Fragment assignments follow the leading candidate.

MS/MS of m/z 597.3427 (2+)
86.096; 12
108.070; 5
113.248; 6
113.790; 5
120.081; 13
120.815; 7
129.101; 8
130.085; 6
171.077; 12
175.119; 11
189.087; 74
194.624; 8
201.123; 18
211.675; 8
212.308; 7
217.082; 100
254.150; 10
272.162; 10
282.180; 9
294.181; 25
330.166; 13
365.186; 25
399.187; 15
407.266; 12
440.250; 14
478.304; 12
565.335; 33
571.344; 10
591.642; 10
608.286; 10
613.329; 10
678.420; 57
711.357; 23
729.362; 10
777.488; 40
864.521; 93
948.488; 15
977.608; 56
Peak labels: y2 +FK at 294.181, y3 +I at 407.266, y4 +A at 478.304, y5 +S at 565.335, y6 +L at 678.420, y7 +V at 777.488, y8 +S at 864.521, y9 +L at 977.608, b2 +SE at 217.082, b3 +L at 330.166, y1-H2O at 129.101, y1-NH3 at 130.085, b4-H2O at 399.187, a2 at 189.087, internal LS at 201.123, internal LSA-H2O at 254.150, internal LSA at 272.162, imm. L/I at 86.096, imm. F at 120.081
Putative peptide: SELSVLSAIFK (99%)
PTMs: none; Theoretical neutral mass: 1192.6703 Da; Mass error: +0.4 ppm; From protein: Single-stranded DNA-binding protein WHY1, chloroplastic (KIW84_043919, A0A9D4XJA7); Protein's organism: Pisum sativum; Stretches of unproven order: S1-E2, F10-K11

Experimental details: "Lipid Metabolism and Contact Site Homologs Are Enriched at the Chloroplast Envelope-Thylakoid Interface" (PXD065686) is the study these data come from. Source organism: Lathyrus oleraceus. The sample: material: chloroplast membrane fraction; extract: sucrose gradient membrane fraction, in-gel tryptic digest. enzyme=trypsin. Tandem mass spectra were obtained on Orbitrap Eclipse.